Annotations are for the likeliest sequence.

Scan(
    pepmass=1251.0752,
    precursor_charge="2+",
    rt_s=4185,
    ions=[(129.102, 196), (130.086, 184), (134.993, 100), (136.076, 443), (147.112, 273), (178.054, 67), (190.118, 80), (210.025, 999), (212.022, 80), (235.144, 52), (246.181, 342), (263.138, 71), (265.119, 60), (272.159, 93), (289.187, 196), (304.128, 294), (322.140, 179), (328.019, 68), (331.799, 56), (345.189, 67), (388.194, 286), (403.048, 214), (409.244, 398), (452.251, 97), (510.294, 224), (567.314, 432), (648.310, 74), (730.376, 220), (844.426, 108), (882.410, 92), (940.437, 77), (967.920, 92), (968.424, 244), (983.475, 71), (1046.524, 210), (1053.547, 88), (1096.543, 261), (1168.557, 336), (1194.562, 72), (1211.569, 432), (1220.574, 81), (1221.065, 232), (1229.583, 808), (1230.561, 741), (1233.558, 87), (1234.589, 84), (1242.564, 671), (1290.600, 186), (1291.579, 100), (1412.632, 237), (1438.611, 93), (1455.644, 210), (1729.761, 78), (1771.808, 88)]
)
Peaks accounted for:
147.112  y1+
246.181  y2+
409.244  y3+
510.294  y4+
567.314  y5+
730.376  y6+
844.426  y7+
1046.524  y9+
1290.600  y11+
388.194  b3+
648.310  b5+
882.410  b7+
983.475  b8+
1096.543  b9+
1211.569  b10+
1455.644  b12+
967.920  b16++
129.102  y1-H2O+
130.086  y1-NH3+
1194.562  b10-NH3+
1438.611  b12-NH3+
1242.564  p-NH3++
235.144  YV-CO internal
263.138  YV internal
265.119  TY internal
304.128  YGT-H2O internal
322.140  YGT internal
136.076  imm(Y)
Putative peptide: [Carbamyl]-STRPYSFTLDEDTTNYGTYVK 0.60
Neutral mass: 2500.136 Da

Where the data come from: Sample species: Arabidopsis thaliana. In vitro reconstitution of auxin-triggered, SCF-TIR1-dependent ubiquitylation of the Arabidopsis AUX/IAA proteins IAA7 and IAA12, analysed by LC-MS to map ubiquitylated lysines. Related experiments use DSBU crosslinking mass spectrometry of TIR1-AUX/IAA complexes with and without auxin. Cleavage enzyme: trypsin. Tandem mass spectra were obtained on Q Exactive Plus.